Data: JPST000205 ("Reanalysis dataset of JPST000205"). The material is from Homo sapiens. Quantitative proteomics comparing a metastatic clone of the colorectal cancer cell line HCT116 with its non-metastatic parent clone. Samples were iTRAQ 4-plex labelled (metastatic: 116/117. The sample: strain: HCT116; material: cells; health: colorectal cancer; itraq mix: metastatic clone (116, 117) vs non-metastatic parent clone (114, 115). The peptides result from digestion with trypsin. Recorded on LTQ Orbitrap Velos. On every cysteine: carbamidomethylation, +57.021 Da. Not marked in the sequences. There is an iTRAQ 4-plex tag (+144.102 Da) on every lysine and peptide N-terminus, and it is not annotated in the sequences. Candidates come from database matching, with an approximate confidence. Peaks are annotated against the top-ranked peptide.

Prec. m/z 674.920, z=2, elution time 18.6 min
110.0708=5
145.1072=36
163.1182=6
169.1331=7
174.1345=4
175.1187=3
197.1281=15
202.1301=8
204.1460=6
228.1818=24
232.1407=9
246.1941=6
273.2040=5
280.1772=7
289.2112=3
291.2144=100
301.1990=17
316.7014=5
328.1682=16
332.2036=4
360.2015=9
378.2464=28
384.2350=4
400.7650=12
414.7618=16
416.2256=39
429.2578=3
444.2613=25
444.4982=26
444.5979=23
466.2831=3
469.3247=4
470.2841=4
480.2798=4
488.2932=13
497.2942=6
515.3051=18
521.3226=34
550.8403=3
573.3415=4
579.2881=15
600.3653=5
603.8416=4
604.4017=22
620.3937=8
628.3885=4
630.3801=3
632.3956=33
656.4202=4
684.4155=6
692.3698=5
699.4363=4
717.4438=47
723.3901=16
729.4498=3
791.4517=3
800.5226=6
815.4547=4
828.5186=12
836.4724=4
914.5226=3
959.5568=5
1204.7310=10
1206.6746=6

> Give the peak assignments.
y1 +K (291.2144), y3 +MV (521.3226), y4 +V (620.3937), y5 +P (717.4438), b1 +S (232.1407), b2 +Q (360.2015), b3 +K (632.3956), b4 +P (729.4498), b5 +V (828.5186), b5^2 (414.7618), b6 +M (959.5568), b6^2 (480.2798), y1-18 (273.2040), y7-17^2 (550.8403), a1 (204.1460), a2 (332.2036), a3 (604.4017), a5 (800.5226), int PVM (328.1682), int KPV (469.3247), int KPVM (600.3653), whole tag (145.1072)

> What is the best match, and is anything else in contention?
SQKPVMVK
Probability correct: 99%

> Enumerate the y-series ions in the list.
y1, y3, y4 and y5.

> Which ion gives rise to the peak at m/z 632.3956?
m/z: 632.3956 | Ion: b3 | Description: the first 3 residues (SQK), charge 1+